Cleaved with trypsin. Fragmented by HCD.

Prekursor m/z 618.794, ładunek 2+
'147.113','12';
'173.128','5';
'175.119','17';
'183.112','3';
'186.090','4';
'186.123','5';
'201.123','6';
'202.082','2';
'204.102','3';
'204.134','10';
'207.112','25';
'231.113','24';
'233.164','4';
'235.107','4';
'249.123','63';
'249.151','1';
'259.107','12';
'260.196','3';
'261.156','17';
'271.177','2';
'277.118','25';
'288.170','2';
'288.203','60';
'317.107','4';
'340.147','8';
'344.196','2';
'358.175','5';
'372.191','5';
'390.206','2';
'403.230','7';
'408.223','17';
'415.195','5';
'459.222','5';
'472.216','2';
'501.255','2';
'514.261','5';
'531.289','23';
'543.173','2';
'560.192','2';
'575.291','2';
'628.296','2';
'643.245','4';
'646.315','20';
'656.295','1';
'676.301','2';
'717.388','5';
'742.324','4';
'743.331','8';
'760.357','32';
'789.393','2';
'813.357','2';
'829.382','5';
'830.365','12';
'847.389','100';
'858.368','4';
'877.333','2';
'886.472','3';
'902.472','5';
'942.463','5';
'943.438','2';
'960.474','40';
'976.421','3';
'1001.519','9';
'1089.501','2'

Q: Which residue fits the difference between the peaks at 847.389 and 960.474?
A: The residue mass of leucine or isoleucine (L/I) is 113.084, which matches the gap of 113.085.

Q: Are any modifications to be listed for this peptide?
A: No, none to report.

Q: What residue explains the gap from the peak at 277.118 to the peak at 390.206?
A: Between the peaks lies a gap of 113.088, matching leucine or isoleucine (L/I), for which the residue mass is 113.084.

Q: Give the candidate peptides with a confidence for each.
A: EFLSNDQDIR (prob. 99%)

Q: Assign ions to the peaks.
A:
- int(LS-CO), 173.128
- y1, 175.119
- int(LS-H2O), 183.112
- int(LS), 201.123
- int(SN), 202.082
- a2, 249.123
- b2-H2O, 259.107
- y2-NH3, 271.177
- b2, 277.118
- y2, 288.203
- int(SND), 317.107
- b3-H2O, 372.191
- b3, 390.206
- y3, 403.230
- y7-H2O++, 415.195
- b4-H2O, 459.222
- y4-NH3, 514.261
- y4, 531.289
- y5, 646.315
- y6-NH3, 743.331
- y6, 760.357
- y7-H2O, 829.382
- y7-NH3, 830.365
- y7, 847.389
- y8-H2O, 942.463
- y8, 960.474

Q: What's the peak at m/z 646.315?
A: m/z 646.315 corresponds to y5, i.e. the last 5 residues (DQDIR), charge 1+.

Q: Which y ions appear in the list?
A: y1, y2, y3, y4, y5, y6, y7 and y8.

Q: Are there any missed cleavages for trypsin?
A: The peptide contains none.

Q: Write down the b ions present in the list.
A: b2 and b3.